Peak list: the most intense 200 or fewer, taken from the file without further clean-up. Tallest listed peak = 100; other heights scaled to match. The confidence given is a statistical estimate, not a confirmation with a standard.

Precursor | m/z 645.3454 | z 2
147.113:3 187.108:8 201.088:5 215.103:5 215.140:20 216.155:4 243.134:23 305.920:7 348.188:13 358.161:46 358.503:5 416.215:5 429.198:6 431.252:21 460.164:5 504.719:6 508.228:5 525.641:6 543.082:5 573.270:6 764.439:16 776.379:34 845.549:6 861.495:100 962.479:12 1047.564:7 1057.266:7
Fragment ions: 147.113 (y(1) +K), 764.439 (y(7)), 861.495 (y(8) +P), 431.252 (y(8)(2+)), 1047.564 (y(10) +DA), 243.134 (b(2) +LE), 358.161 (b(3) +D), 429.198 (b(4) +A), 215.140 (a(2))
Suggested sequence: LEDAPPANHVVK [0.90]
PTMs: none | Chemical formula: C57H92N16O18 | Explained intensity: 63% | Cleavages seen: 5 of 11 | Measured neutral mass: 1288.676 Da

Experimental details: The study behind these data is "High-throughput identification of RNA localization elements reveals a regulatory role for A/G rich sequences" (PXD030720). Source species: Mus musculus. Recorded for this sample: material: RNA pull-down eluate from differentiated neuronal cell lysate; extract: desthiobiotinylated RNA affinity purification. The peptides come from proteins digested with trypsin. Note that the instrument was Q Exactive HF. Charge deconvolution was applied to those fragments whose charge was readable.